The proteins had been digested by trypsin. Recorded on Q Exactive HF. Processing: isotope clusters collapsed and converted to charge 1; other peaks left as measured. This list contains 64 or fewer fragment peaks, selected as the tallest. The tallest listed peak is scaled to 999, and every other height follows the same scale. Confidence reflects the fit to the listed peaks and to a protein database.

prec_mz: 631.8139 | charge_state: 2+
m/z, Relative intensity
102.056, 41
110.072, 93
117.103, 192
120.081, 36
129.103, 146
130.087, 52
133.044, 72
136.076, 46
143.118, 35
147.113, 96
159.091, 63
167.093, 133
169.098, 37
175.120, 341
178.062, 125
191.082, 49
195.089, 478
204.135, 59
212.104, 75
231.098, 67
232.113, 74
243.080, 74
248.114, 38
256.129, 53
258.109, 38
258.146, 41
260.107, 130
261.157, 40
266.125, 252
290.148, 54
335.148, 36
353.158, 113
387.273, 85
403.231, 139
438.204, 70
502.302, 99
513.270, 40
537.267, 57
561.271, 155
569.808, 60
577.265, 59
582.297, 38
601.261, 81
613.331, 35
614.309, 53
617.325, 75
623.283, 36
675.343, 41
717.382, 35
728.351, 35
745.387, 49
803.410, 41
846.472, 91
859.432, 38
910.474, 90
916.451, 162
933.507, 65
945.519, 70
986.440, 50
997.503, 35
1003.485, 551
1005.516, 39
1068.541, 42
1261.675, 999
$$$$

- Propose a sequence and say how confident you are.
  {"GHASPLVYSM[Oxidation]GK": 0.99}

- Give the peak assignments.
  imm. H	110.072
y1-H2O	129.103
y1-NH3	130.087
imm. Y	136.076
y1	147.113
a2	167.093
b2	195.089
y2	204.135
b3-H2O	248.114
internal-ASP	256.129
b3	266.125
b4-H2O	335.148
b4	353.158
y4	438.204
y5-CH4SO	537.267
y5	601.261
y8-CH4SO	846.472
y8	910.474
y9-CH4SO	933.507
y9	997.503
y10	1068.541

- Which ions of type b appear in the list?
  b2, b3 and b4.

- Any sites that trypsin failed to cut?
  Missed sites: 0.

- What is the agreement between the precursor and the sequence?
  Since the calculated m/z is 631.8135, the error works out to +0.6 ppm.

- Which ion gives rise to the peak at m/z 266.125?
  The ion b3 gives the peak at m/z 266.125; it corresponds to the first 3 residues (GHA), charge 1+.